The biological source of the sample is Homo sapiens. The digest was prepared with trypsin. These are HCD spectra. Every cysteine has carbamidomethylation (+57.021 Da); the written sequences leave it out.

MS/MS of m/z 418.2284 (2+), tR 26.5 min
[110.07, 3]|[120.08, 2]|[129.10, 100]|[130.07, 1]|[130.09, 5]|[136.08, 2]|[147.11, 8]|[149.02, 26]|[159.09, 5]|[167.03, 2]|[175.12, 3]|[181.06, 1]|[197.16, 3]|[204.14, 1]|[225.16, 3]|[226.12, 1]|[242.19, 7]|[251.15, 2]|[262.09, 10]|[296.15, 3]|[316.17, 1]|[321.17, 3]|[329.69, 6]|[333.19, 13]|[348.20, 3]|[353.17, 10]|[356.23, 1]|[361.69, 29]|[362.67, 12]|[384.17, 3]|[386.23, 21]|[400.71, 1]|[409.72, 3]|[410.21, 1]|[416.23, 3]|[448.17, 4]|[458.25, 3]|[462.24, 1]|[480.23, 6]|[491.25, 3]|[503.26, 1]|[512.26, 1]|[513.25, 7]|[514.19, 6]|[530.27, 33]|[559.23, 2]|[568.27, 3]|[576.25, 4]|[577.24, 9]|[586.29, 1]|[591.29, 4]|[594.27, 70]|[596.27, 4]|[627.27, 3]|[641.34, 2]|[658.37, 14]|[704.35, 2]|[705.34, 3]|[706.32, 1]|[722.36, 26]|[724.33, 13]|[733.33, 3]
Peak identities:
* 147.11 = y1 +K
* 333.19 = y2 +W
* 480.23 = y3 +M(ox)
* 594.27 = y4 +N
* 722.36 = y5 +K
* 361.69 = y5^2
* 242.19 = b2 +LK
* 356.23 = b3 +N
* 129.10 = y1-18
* 130.09 = y1-17
* 316.17 = y2-17
* 416.23 = y3-64
* 530.27 = y4-64
* 577.24 = y4-17
* 658.37 = y5-64
* 705.34 = y5-17
* 329.69 = y5-64^2
* 353.17 = y5-17^2
* 225.16 = b2-17
* 386.23 = parent-64^2
* 409.72 = parent-17^2
* 448.17 = int NM(ox)W
* 159.09 = imm W
Ranked matches:
- LKNM(ox)WK, 0.99
PTMs: oxidation on M4
Molecular formula: C38H62N10O9S
Source protein: Nucleoside diphosphate-linked moiety X motif 6 (NUDT6, P53370)
Residues: 167-172
Organism: Homo sapiens
Neutral mass: 834.442 Da